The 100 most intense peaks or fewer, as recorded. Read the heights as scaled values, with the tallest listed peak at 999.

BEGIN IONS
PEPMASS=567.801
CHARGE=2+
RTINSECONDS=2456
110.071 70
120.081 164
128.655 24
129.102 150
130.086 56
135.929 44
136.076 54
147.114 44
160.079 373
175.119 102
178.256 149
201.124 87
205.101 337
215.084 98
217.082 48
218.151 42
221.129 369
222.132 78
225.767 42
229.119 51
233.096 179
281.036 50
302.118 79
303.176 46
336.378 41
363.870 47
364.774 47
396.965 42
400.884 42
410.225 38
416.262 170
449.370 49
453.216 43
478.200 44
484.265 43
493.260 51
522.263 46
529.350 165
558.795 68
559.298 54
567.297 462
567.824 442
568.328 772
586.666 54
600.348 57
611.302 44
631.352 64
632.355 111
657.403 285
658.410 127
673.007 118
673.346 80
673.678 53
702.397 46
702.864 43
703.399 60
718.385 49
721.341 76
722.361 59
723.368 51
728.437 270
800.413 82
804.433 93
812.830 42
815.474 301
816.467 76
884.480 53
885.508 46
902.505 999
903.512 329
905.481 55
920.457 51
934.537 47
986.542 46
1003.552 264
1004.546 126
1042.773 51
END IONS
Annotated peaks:
175.119 y1 +R
303.176 y2 +Q
416.262 y3 +I
529.350 y4 +I
657.403 y5 +Q
728.437 y6 +A
815.474 y7 +S
902.505 y8 +S
1003.552 y9 +T
233.096 b2 +MT
478.200 b5 +SSA
215.084 b2-H2O
302.118 b3-H2O
205.101 a2
558.795 prec-H2O++
559.298 prec-H2O++ 13C
658.410 y5 13C
903.512 y8 13C
Interpretation: MTSSAQIIQR (confidence 0.99)
PTMs: none; Chemical formula: C46H83N15O16S; Theoretical neutral mass: 1133.5863 Da; Share of listed intensity explained: 40%; Backbone bonds with an ion: 9 of 9; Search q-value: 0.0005; Source protein: RNA-binding protein 7 (RBM7, Q9Y580); Organism: Homo sapiens; Observed mass: 1133.587 Da; Stretches of unproven order: none

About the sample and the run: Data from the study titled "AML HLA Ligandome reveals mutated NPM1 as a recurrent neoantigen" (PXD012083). Biological source: Homo sapiens. Experimental condition: clinical group: acute myeloid leukemia; extract: HLA-bound peptides (immunoprecipitation). These peptides were analyzed without prior protease digestion. Tandem mass spectra were obtained by HCD.